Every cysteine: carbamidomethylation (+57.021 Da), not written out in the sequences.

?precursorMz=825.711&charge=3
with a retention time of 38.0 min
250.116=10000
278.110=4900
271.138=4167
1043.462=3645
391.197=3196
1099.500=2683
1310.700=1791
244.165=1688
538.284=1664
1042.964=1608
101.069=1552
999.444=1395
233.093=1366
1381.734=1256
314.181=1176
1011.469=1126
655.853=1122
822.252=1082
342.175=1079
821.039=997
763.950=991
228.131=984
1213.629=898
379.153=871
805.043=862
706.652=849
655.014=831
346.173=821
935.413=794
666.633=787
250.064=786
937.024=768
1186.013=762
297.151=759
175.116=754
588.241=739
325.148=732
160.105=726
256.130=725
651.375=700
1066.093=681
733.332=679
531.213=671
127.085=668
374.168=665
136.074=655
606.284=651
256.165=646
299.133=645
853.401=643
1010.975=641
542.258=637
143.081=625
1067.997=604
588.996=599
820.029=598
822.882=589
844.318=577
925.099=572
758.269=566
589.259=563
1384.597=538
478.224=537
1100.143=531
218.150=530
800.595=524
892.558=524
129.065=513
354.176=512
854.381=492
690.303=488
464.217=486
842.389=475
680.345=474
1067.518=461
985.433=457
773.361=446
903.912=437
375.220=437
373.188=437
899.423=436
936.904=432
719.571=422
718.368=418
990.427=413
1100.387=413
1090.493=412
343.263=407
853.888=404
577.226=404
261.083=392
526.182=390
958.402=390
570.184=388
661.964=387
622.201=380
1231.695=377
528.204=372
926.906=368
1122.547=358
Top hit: NYISQYSEIAIQM[+15.9949]M[+15.9949]MHMQPK
Reliability: speculative
Close rivals: NYISQYSEIAIQM[+15.9949]MM[+15.9949]HMQPK (speculative); NYISQYSEIAIQM[+15.9949]MMHM[+15.9949]QPK (speculative); NYISQYSEIAIQMM[+15.9949]M[+15.9949]HMQPK (speculative)
Positional isomers that this scan does not fully resolve.
Fragment assignments (best match): 101.069 -> imm. Q, 136.074 -> imm. Y, 244.165 -> y2, 250.116 -> a2, 261.083 -> b2-NH3, 278.110 -> b2, 373.188 -> b3-H2O, 374.168 -> b3-NH3, 391.197 -> b3, 478.224 -> b4, 528.204 -> int(MHMQ), 589.259 -> b5-NH3, 606.284 -> b5, 820.029 -> precursor-NH3^3, 853.888 -> y14^2, 926.906 -> y15-NH3^2, 935.413 -> y15^2, 985.433 -> b8, 990.427 -> y16-H2O^2, 999.444 -> y16^2, 1042.964 -> y17^2, 1043.462 -> b17-H2O^2, 1090.493 -> y18-H2O^2, 1099.500 -> y18^2
Likely interfering peptide: AAQAPSSFQLLYDLK/2 at m/z 826.43, with 143.081 -> b2, 271.138 -> b3, 342.175 -> b4, 375.220 -> y3, 538.284 -> y4, 1381.734 -> y12

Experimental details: The sample was sourced from Homo sapiens. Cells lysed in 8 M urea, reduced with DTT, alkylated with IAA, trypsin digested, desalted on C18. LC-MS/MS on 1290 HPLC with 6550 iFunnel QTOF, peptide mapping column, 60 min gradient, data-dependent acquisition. enzyme=trypsin. The measurements were made on 6550 iFunnel Q-TOF LC/MS.